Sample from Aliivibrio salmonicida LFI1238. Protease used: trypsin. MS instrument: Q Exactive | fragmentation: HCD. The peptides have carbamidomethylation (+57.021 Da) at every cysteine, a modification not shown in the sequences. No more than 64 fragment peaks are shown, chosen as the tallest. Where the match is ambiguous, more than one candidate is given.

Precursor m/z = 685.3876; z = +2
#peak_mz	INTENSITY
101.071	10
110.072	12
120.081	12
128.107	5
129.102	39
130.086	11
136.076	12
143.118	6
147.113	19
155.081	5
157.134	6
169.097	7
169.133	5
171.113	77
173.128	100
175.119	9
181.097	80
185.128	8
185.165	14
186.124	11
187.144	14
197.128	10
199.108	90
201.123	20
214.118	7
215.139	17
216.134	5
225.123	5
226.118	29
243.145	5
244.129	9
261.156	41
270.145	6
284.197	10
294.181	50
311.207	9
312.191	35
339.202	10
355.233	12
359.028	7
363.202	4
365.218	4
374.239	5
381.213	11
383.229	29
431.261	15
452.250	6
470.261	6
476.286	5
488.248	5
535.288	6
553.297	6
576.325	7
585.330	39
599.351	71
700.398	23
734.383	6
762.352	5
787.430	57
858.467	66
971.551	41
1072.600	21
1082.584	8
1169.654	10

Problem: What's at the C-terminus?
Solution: K, lysine.

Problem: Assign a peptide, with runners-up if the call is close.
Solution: SIPTLASTPAGINK, 0.99

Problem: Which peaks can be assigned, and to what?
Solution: [(129.102, "y1-H2O"), (130.086, "y1-NH3"), (143.118, "internal GI-CO"), (147.113, "y1"), (157.134, "internal LA-CO"), (169.097, "internal PA"), (171.113, "internal GI"), (173.128, "a2"), (181.097, "internal PT-H2O"), (185.128, "internal LA"), (187.144, "internal TL-CO"), (197.128, "internal TL-H2O"), (199.108, "internal PT"), (201.123, "b2"), (215.139, "internal TL"), (226.118, "internal PAG"), (243.145, "y2-H2O"), (244.129, "y2-NH3"), (261.156, "y2"), (270.145, "internal TPA"), (294.181, "internal IPT-H2O"), (312.191, "internal IPT"), (339.202, "internal PAGI"), (374.239, "y3"), (381.213, "b4-H2O"), (383.229, "internal PTLA"), (431.261, "y4"), (470.261, "internal PTLAS"), (576.325, "y12-H2O^2"), (585.330, "y12^2"), (599.351, "y6"), (700.398, "y7"), (787.430, "y8"), (858.467, "y9"), (971.551, "y10"), (1072.600, "y11"), (1169.654, "y12")]